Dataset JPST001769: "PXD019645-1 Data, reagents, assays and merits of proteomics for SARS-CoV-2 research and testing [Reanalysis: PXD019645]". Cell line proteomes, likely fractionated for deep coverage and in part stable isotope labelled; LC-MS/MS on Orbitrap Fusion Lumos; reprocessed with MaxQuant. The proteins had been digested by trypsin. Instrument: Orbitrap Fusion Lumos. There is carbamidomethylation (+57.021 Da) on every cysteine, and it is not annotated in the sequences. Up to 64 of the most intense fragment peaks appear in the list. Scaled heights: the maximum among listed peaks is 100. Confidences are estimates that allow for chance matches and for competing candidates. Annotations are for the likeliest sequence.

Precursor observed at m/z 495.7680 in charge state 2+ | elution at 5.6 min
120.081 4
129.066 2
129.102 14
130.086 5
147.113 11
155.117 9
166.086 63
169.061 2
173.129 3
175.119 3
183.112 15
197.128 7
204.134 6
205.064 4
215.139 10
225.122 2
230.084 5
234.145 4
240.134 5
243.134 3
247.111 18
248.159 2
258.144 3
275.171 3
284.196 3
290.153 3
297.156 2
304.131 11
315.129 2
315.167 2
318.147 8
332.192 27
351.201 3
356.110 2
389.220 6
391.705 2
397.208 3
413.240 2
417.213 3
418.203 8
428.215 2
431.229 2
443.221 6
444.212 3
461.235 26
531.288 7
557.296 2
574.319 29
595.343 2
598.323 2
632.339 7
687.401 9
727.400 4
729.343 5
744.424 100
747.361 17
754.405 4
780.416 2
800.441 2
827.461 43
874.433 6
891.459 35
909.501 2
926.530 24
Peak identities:
147.11  y1 +K
275.17  y2 +Q
332.19  y3 +G
461.24  y4 +E
574.32  y5 +I
687.40  y6 +L
744.42  y7 +G
891.46  y8 +M(+15.99)
247.11  b2 +VM(+15.99)
304.13  b3 +G
417.21  b4 +L
129.10  y1-H2O
130.09  y1-NH3
258.14  y2-NH3
315.17  y3-NH3
443.22  y4-H2O
444.21  y4-NH3
557.30  y5-NH3
727.40  y7-NH3
827.46  y8-CH4SO
874.43  y8-NH3
183.11  b2-CH4SO
240.13  b3-CH4SO
595.34  b6-CH4SO
389.22  a4
205.06  int. M(+15.99)G
215.14  int. IE-CO
225.12  int. IE-H2O
243.13  int. IE
284.20  int. GLI
315.13  int. EGQ
318.15  int. M(+15.99)GL
413.24  int. GLIE
428.22  int. IEGQ
431.23  int. M(+15.99)GLI
Ranked matches: {"VM(+15.99)GLIEGQK": "tentative, 60%", "VM(+15.99)GLLEGQK": "doubtful, 35%"}
Observed mass: 989.521 Da